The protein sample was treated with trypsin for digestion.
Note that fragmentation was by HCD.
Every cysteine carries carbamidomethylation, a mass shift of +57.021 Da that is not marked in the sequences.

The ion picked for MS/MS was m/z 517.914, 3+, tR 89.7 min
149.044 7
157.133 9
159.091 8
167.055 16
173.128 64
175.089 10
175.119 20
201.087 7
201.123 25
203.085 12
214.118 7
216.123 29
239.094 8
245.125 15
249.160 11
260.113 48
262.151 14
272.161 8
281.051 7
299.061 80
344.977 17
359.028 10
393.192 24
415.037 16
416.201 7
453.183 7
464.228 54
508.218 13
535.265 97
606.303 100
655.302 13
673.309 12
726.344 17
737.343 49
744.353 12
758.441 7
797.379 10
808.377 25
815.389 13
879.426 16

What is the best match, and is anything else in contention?
1) TVAEGSGAAAMAAAMSR (confidence 99%)

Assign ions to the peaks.
  173.128 a2
  175.089 internal AM-28
  175.119 y1
  201.087 internal AE
  201.123 b2
  203.085 internal AM
  214.118 internal AAA
  245.125 y2-17
  262.151 y2
  272.161 b3
  393.192 y3
  464.228 y4
  535.265 y5
  606.303 y6
  655.302 b8-18
  673.309 b8
  726.344 b9-18
  737.343 y7
  744.353 b9
  797.379 b10-18
  808.377 y8
  815.389 b10
  879.426 y9

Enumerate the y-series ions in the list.
y1, y2, y3, y4, y5, y6, y7, y8 and y9.

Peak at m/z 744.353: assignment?
At m/z 744.353: b9, corresponding to the first 9 residues (TVAEGSGAA), charge 1+.